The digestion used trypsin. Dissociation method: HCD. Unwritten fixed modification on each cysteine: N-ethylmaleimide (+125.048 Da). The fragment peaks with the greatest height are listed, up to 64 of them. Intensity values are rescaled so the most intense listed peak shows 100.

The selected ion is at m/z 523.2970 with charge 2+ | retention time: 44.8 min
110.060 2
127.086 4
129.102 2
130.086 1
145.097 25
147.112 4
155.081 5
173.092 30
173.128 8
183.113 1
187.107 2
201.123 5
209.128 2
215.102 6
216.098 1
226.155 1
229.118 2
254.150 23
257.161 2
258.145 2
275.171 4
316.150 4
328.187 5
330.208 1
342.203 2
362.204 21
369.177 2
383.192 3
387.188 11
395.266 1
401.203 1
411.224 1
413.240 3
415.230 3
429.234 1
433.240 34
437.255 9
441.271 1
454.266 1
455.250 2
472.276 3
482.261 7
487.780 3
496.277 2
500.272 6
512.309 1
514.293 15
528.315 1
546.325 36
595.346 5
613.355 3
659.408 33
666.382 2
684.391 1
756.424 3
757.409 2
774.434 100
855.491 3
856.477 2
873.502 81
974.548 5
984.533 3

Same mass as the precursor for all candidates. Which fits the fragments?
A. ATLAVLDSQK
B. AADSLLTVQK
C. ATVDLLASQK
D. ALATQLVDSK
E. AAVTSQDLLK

Pick C, ATVDLLASQK. Matching the b and y ions to the spectrum gives 9 for A, 4 for B, 17 for C, 3 for D and 3 for E.

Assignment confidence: 99%
What each peak is: 129.102: y1-H2O; 130.086: y1-NH3; 145.097: a2; 147.112: y1; 155.081: b2-H2O; 173.092: b2; 173.128: TV-CO internal; 183.113: TV-H2O internal; 187.107: VD-CO internal; 201.123: TV internal; 215.102: VD internal; 216.098: SQ internal; 229.118: DL internal; 254.150: b3-H2O; 257.161: y2-H2O; 258.145: y2-NH3; 275.171: y2; 316.150: TVD internal; 328.187: VDL internal; 330.208: y6 2+; 342.203: DLL internal; 362.204: y3; 369.177: b4-H2O; 387.188: b4; 413.240: DLLA internal; 415.230: y4-H2O; 429.234: TVDL internal; 433.240: y4; 437.255: y8 2+; 441.271: VDLL internal; 472.276: a5; 482.261: b5-H2O; 487.780: y9 2+; 500.272: b5; 514.293: prec-H2O 2+; 528.315: y5-H2O; 546.325: y5; 595.346: b6-H2O; 613.355: b6; 659.408: y6; 666.382: b7-H2O; 684.391: b7; 756.424: y7-H2O; 757.409: y7-NH3; 774.434: y7; 855.491: y8-H2O; 856.477: y8-NH3; 873.502: y8; 974.548: y9